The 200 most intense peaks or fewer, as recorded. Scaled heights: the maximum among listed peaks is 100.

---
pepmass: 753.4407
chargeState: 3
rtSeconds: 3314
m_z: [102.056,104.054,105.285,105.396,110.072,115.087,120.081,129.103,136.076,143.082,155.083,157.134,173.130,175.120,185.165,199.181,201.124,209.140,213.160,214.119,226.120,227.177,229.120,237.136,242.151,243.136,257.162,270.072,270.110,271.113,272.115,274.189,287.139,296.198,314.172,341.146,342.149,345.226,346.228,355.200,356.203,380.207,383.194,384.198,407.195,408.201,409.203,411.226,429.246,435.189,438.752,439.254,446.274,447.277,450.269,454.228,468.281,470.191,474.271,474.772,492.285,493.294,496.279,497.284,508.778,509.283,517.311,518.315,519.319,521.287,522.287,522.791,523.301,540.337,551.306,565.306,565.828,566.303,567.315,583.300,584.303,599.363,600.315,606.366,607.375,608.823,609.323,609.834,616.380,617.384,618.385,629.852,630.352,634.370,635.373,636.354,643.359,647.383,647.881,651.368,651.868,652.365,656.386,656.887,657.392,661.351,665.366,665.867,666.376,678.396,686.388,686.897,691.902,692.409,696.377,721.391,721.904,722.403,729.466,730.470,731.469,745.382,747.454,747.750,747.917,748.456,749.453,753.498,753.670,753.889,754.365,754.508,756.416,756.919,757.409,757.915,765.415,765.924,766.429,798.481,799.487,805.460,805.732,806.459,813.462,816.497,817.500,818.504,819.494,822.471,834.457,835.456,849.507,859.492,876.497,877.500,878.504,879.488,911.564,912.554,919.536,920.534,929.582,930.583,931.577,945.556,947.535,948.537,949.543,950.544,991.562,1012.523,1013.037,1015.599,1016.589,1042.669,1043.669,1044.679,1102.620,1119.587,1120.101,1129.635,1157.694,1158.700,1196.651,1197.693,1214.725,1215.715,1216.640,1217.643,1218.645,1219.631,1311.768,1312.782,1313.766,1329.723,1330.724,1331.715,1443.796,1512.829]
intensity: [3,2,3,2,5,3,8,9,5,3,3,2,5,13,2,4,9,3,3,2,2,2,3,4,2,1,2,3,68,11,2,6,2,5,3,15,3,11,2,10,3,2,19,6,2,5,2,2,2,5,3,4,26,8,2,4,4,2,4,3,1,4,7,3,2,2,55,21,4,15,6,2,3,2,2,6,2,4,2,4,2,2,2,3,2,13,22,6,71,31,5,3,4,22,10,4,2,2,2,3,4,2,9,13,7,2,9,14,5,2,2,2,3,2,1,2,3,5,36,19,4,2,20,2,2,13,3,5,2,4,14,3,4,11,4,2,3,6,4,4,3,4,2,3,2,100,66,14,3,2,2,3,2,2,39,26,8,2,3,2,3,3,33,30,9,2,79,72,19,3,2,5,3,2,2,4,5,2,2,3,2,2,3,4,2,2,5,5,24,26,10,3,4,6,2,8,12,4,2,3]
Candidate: AAGAHLLLEAPGDLLSLVATAVR, almost certain, 99%
Mods: none | Chemical formula: C101H172N28O30 | Matched intensity: 80% | Cleavages seen: 19 of 22 | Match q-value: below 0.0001 | Protein match: phosphoglycolate phosphatase (DVU_0130, Q72FT3) | Species: Nitratidesulfovibrio vulgaris | Observed mass: 2257.300 Da | Order taken from the database: G3-H5
What each peak is:
- y1, 175.120
- y2, 274.189
- y3, 345.226
- y4, 446.274
- y5, 517.311
- y6, 616.380
- y7, 729.466
- y8, 816.497
- y9, 929.582
- y10, 1042.669
- y11, 1157.694
- y12, 1214.725
- y13, 1311.768
- y13^2+, 656.386
- y14^2+, 691.902
- b2, 143.082
- b5, 408.201
- b6, 521.287
- b7, 634.370
- b8, 747.454
- b9, 876.497
- b9^2+, 438.752
- b10, 947.535
- b10^2+, 474.271
- b12^2+, 551.306
- b13, 1216.640
- b13^2+, 608.823
- b14, 1329.723
- b14^2+, 665.366
- b15^2+, 721.904
- y2-NH3, 257.162
- y4-NH3, 429.246
- y8-H2O, 798.481
- y9-H2O, 911.564
- y9-NH3, 912.554
- y12-NH3, 1197.693
- y13-H2O^2+, 647.383
- y13-NH3^2+, 647.881
- y15-NH3^2+, 747.917
- a2, 115.087
- a5, 380.207
- a6, 493.294
- a10, 919.536
- int PG, 155.083
- int LS-CO, 173.130
- int LV-CO, 185.165
- int LL-CO, 199.181
- int LS, 201.124
- int LV, 213.160
- int APG, 226.120
- int LL, 227.177
- int DL, 229.120
- int LE, 243.136
- int PGD, 270.110
- int LEA, 314.172
- int APGD, 341.146
- int PGDL, 383.194
- int LEAP, 411.226
- int PGDLL, 496.279
- E immonium, 102.056
- H immonium, 110.072
- int PGD isotope, 271.113
- int PGD 2nd isotope, 272.115
- int APGD isotope, 342.149
- y3 isotope, 346.228
- int PGDL isotope, 384.198
- b5 isotope, 409.203
- y4 isotope, 447.277
- b10^2+ isotope, 474.772
- int PGDLL isotope, 497.284
- y5 isotope, 518.315
- y5 2nd isotope, 519.319
- b6 isotope, 522.287
- y6 isotope, 617.384
- y6 2nd isotope, 618.385
- b7 isotope, 635.373
- y13^2+ isotope, 656.887
- y13^2+ 2nd isotope, 657.392
- b14^2+ isotope, 665.867
- y14^2+ isotope, 692.409
- y7 isotope, 730.470
- y7 2nd isotope, 731.469
- b8 isotope, 748.456
- b8 2nd isotope, 749.453
- y8-H2O isotope, 799.487
- y8 isotope, 817.500
- y8 2nd isotope, 818.504
- b9 isotope, 877.500
- b9 2nd isotope, 878.504
- a10 isotope, 920.534
- y9 isotope, 930.583
- y9 2nd isotope, 931.577
- b10 isotope, 948.537
- b10 2nd isotope, 949.543
- b10 3rd isotope, 950.544
- y10 isotope, 1043.669
- y10 2nd isotope, 1044.679
- y11 isotope, 1158.700
- b13 isotope, 1217.643
- b13 2nd isotope, 1218.645
- y13 isotope, 1312.782
- b14 isotope, 1330.724

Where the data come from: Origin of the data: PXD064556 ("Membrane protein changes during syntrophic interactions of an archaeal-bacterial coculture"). Organisms in this study: Nitratidesulfovibrio vulgaris str. Hildenborough and Methanococcus maripaludis S2. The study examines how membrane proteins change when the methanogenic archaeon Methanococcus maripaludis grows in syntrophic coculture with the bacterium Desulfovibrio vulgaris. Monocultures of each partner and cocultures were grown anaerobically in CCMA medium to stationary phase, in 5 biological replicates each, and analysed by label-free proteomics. Conditions of this sample: material: whole cells; medium: CCMA medium, anaerobic, 37 °C; time: stationary phase. enzyme=trypsin. These are HCD spectra acquired on Orbitrap Exploris 480.